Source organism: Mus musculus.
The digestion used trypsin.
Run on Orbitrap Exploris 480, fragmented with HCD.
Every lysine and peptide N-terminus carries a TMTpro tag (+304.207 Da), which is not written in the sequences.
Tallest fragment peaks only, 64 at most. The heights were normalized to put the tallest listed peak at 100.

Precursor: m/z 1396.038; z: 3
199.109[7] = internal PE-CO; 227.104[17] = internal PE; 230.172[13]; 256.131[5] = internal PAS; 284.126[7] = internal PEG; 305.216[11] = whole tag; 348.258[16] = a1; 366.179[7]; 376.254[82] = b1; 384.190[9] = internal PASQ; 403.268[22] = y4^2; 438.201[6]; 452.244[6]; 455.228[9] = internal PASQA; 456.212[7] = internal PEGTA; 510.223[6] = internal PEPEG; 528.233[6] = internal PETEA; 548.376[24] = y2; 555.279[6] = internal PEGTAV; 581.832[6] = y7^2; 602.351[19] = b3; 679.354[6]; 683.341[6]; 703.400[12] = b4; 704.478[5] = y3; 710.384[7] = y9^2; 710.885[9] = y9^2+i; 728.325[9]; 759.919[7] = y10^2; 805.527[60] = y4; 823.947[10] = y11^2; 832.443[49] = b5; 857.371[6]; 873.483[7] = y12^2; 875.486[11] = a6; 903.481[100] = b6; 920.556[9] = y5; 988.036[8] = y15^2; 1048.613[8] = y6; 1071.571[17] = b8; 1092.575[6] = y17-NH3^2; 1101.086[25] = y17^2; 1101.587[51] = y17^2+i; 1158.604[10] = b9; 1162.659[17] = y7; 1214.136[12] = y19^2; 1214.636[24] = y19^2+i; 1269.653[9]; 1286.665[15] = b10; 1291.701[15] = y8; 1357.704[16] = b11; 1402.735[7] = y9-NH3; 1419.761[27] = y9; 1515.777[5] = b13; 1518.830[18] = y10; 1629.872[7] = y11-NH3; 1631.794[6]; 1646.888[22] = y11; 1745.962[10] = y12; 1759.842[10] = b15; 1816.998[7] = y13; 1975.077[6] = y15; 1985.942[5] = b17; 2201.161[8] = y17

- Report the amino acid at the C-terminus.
  The residue is lysine (K).

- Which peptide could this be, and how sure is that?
  * APETEAPASQAGTDEPEPEGTAVQVQENQDTRPK	99%

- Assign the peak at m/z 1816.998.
  Peak at m/z 1816.998, assigned y13: the last 13 residues (AVQVQENQDTRPK), charge 1+.

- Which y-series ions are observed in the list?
  y2, y3, y4, y5, y6, y7, y8, y9, y10, y11, y12, y13, y15, y17 and y19.